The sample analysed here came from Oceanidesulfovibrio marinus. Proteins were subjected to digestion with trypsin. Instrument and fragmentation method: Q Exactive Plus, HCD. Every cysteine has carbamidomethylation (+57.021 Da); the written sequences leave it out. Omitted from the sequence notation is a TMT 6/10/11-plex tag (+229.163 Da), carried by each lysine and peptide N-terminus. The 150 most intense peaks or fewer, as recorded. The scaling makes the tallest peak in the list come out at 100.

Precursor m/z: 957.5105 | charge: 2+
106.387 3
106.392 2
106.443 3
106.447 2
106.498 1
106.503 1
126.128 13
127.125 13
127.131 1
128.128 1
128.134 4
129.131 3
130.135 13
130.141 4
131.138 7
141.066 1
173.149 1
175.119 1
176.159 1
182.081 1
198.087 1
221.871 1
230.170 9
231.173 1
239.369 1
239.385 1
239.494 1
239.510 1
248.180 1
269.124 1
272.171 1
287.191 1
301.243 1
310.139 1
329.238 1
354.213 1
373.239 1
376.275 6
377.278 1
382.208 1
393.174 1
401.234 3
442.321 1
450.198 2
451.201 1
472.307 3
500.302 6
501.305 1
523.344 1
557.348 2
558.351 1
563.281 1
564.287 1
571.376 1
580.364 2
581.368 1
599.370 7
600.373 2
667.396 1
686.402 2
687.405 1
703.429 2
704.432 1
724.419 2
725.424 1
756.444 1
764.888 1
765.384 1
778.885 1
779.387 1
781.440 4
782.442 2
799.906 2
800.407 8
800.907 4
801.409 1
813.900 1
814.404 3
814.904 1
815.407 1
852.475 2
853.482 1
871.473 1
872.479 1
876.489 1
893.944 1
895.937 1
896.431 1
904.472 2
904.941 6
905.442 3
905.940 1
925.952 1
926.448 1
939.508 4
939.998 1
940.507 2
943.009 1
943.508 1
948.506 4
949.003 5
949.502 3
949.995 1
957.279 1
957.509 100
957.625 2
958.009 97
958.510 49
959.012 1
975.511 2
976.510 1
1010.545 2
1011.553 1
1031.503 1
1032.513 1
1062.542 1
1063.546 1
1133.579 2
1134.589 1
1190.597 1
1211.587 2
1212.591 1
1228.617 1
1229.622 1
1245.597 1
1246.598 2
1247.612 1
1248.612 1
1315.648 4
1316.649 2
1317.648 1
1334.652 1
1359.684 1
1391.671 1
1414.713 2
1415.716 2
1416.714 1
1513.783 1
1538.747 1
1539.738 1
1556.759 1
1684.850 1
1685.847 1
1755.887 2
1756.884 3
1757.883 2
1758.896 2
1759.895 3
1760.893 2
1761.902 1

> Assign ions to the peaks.
376.275 [y1+ +K]; 523.344 [y2+ +F]; 580.364 [y3+ +G]; 667.396 [y4+ +S]; 724.419 [y5+ +G]; 781.440 [y6+ +G]; 852.475 [y7+ +A]; 939.508 [y8+ +S]; 1010.545 [y9+ +A]; 1228.617 [y10+ +W(diox)]; 1315.648 [y11+ +S]; 1414.713 [y12+ +V]; 1513.783 [y13+ +V]; 287.191 [b1+ +G]; 401.234 [b2+ +N]; 500.302 [b3+ +V]; 599.370 [b4+ +V]; 686.402 [b5+ +S]; 904.472 [b6+ +W(diox)]; 975.511 [b7+ +A]; 1062.542 [b8+ +S]; 1133.579 [b9+ +A]; 1190.597 [b10+ +G]; 1334.652 [b12+ +GS]; 1391.671 [b13+ +G]; 1538.747 [b14+ +F]; 1211.587 [y10-NH3+]; 373.239 [a2+]; 472.307 [a3+]; 571.376 [a4+]; 948.506 [p-H2O++]; 949.003 [p-NH3++]; 957.509 [p++]; 230.170 [cleaved tag]; 126.128 [reporter]; 127.125 [reporter]; 127.131 [reporter]; 128.128 [reporter]; 128.134 [reporter]; 129.131 [reporter]; 130.135 [reporter]; 130.141 [reporter]; 131.138 [reporter]; 231.173 [cleaved tag isotope]; 377.278 [y1+ isotope]; 501.305 [b3+ isotope]; 581.368 [y3+ isotope]; 600.373 [b4+ isotope]; 687.405 [b5+ isotope]; 725.424 [y5+ isotope]; 782.442 [y6+ isotope]; 853.482 [y7+ isotope]; 940.507 [y8+ isotope]; 949.502 [p-NH3++ isotope]; 949.995 [p-NH3++ 2nd isotope]; 958.009 [p++ isotope]; 958.510 [p++ 2nd isotope]; 959.012 [p++ 3rd isotope]; 976.510 [b7+ isotope]; 1011.553 [y9+ isotope]; 1063.546 [b8+ isotope]; 1134.589 [b9+ isotope]; 1212.591 [y10-NH3+ isotope]; 1229.622 [y10+ isotope]; 1316.649 [y11+ isotope]; 1317.648 [y11+ 2nd isotope]; 1415.716 [y12+ isotope]; 1416.714 [y12+ 2nd isotope]; 1539.738 [b14+ isotope]

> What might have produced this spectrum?
GNVVSW(diox)ASAGGSGFK - 90%

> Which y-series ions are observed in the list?
y1, y2, y3, y4, y5, y6, y7, y8, y9, y10, y11, y12 and y13.